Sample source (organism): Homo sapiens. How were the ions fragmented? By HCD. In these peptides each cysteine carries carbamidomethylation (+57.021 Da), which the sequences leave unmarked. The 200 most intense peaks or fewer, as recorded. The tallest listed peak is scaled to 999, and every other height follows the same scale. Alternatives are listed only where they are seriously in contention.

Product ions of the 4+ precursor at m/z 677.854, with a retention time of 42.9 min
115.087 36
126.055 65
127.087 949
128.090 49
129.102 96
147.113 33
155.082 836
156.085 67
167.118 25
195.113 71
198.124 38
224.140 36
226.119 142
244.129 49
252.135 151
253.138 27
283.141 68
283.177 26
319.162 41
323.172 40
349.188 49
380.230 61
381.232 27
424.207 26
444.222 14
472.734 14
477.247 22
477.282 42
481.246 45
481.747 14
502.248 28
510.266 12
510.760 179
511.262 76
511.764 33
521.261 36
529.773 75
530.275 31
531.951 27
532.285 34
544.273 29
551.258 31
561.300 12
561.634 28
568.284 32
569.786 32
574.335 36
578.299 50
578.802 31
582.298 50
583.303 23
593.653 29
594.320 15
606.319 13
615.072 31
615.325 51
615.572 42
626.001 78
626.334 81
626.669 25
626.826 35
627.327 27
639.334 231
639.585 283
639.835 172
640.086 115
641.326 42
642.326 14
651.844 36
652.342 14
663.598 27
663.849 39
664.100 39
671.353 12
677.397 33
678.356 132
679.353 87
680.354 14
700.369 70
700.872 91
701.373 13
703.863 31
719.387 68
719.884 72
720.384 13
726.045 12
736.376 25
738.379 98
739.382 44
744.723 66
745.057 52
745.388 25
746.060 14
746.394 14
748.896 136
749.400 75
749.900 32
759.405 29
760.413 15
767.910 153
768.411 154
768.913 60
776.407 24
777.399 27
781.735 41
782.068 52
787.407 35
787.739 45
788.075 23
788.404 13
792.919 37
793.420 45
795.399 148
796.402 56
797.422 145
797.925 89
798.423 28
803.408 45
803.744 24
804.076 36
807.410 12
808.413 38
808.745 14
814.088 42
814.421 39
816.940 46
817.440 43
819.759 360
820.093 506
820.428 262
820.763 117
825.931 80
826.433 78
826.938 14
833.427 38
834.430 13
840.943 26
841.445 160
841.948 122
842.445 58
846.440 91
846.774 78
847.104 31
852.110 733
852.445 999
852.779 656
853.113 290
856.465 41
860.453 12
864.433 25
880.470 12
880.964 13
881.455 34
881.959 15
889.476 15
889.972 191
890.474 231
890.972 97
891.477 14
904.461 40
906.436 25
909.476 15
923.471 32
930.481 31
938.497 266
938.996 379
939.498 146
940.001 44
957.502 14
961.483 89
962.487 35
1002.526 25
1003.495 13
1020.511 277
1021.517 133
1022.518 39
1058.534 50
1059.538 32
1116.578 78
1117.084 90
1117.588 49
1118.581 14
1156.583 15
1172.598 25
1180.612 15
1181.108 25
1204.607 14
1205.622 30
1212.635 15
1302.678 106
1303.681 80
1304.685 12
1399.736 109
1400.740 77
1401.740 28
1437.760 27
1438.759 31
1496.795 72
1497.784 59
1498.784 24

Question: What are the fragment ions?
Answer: y26+++ iso1 (852.445) | a2 (127.087) | b2 (155.082) | y26+++ (852.110) | y26+++ iso2 (852.779) | y25+++ iso1 (820.093) | y19++ iso1 (938.996) | y25+++ (819.759) | y26+++ iso3 (853.113) | y26++++ iso1 (639.585) | y10 (1020.511) | y19++ (938.497) | y25+++ iso2 (820.428) | y18++ iso1 (890.474) | y26++++ (639.334) | y18++ (889.972) | y10++ (510.760) | y26++++ iso2 (639.835) | b3 (252.135) | y8 (795.399) | y19++ iso2 (939.498) | y16++ (797.422) | PQ internal (226.119) | y15++ (748.896) | y10 iso1 (1021.517) | y25+++ iso3 (820.763) | y26++++ iso3 (640.086) | y14 (1399.736) | y13 (1302.678) | y7 (738.379) | y18++ iso2 (890.972) | y1-H2O (129.102) | y14++ iso1 (700.872) | y23++ iso1 (1117.084) | y16++ iso1 (797.925) | y19+++ iso1 (626.334) | y13 iso1 (1303.681) | y17++ (825.931) | y17++ iso1 (826.433) | y19+++ (626.001) | y23++ (1116.578) | y14 iso1 (1400.740) | y10++ iso1 (511.262) | b11++ (529.773) | y15++ iso1 (749.400) | y15 (1496.795) | PP internal (195.113) | y14++ (700.369) | PQG internal (283.141) | b2 iso1 (156.085) | y23+++ (744.723) | PPGK internal (380.230) | y8 iso1 (796.402) | y23+++ iso1 (745.057) | y25++++ iso1 (615.325) | PQGGNK internal (582.298) | b11 (1058.534) | y2-H2O (244.129) | y23++ iso2 (1117.588) | a2 iso1 (128.090) | b4 (349.188) | y24+++ iso1 (787.739) | y7 iso1 (739.382) | y19++ iso3 (940.001) | y25++++ iso2 (615.572) | PPPGK internal (477.282) | y6 (641.326) | y3 (319.162) | PPQ internal (323.172) | y27++++ iso1 (663.849) | y10 iso2 (1022.518) | y27++++ iso2 (664.100) | PQ-CO internal (198.124) | b9 (833.427) | b11-NH3++ (521.261) | a3 (224.140) | y13++ (651.844) | PPPPGK internal (574.335) | y24+++ (787.407) | y18-NH3++ (881.455) | y16+++ iso1 (532.285) | y1 (147.113) | y10++ iso2 (511.764) | y15++ iso2 (749.900) | b11 iso1 (1059.538) | b15++ (703.863) | b10 (930.481) | b11++ iso1 (530.275) | PPQGGN internal (551.258) | y25++++ (615.072) | y12 (1205.622) | y5 (544.273) | y10-NH3++ (502.248) | y16++ iso2 (798.423) | y14 iso2 (1401.740) | PPGK internal iso1 (381.232) | b3 iso1 (253.138) | y27++++ (663.598) | y16+++ (531.951) | PGK internal (283.177) | y24++ iso1 (1181.108) | y19+++ iso2 (626.669) | y9-NH3 (906.436) | PP-CO internal (167.118) | y23+++ iso2 (745.388) | PQGGNK internal iso1 (583.303) | y24+++ iso2 (788.075) | b5 (477.247) | y18-NH3++ iso1 (881.959) | y24++ (1180.612) | y13++ iso1 (652.342) | b20++ (957.502) | y18++ iso3 (891.477) | y17++ iso2 (826.938) | y6 iso1 (642.326) | b9 iso1 (834.430) | y14++ iso2 (701.373) | y24+++ iso3 (788.404) | y13 iso2 (1304.685)

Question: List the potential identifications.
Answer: GPPPQGGNKPQGPPPPGKPQGPPPQGDK (secure)